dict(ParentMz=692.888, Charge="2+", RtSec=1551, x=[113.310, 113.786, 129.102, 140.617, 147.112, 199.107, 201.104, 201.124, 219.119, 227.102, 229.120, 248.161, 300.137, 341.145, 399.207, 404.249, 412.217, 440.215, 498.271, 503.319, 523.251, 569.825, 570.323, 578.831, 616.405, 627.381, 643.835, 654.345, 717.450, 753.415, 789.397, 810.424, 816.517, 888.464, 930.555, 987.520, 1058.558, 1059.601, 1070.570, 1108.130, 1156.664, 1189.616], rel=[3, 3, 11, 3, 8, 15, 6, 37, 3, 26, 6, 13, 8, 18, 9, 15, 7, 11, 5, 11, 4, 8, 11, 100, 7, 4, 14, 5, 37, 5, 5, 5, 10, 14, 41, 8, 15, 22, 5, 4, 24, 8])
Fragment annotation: 147.112 -> y1 | 248.161 -> y2 | 404.249 -> y4 | 503.319 -> y5 | 616.405 -> y6 | 717.450 -> y7 | 816.517 -> y8 | 930.555 -> y9 | 1059.601 -> y10 | 1156.664 -> y11 | 578.831 -> y11++ | 229.120 -> b2 | 129.102 -> y1-H2O | 569.825 -> y11-H2O++ | 570.323 -> y11-NH3++ | 201.124 -> a2 | 199.107 -> internal-PE-CO | 227.102 -> internal-PE | 341.145 -> internal-PEN | 440.215 -> internal-PENV | 654.345 -> internal-PENVTL
ID: DIPENVTLVGVTK, 0.99
Calculated mass: 1383.7609 Da | Intensity explained: 76% | Cleavages seen: 10 of 12 | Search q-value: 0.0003 | Source protein: Pyridoxal phosphate homeostasis protein (CPZ25_006770, A0A4P9C6D7) | Position in protein: 16-28 | Taxon: Eubacterium maltosivorans | Precursor neutral mass: 1383.761 Da | Residues whose order the peaks leave open: D1-I2, G10-V11
Another precursor seems to contribute: VPMAVVEDVEVAK, charge 2, m/z 693.37; its peaks: 399.207 -> b4 | 498.271 -> b5 | 789.397 -> y7 | 888.464 -> y8 | 1189.616 -> y11

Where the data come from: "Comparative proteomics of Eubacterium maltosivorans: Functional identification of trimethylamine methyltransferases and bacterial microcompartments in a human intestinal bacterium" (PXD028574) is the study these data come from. The biological material was derived from Eubacterium maltosivorans. Conditions of this sample: material: cells; medium: basal medium with 2.5 g/L peptone and 2.5 g/L yeast extract; treatment: carnitine; dose: 20 mM; time: late exponential phase. Digestion: trypsin. Data were collected with HCD fragmentation on Orbitrap Exploris 480.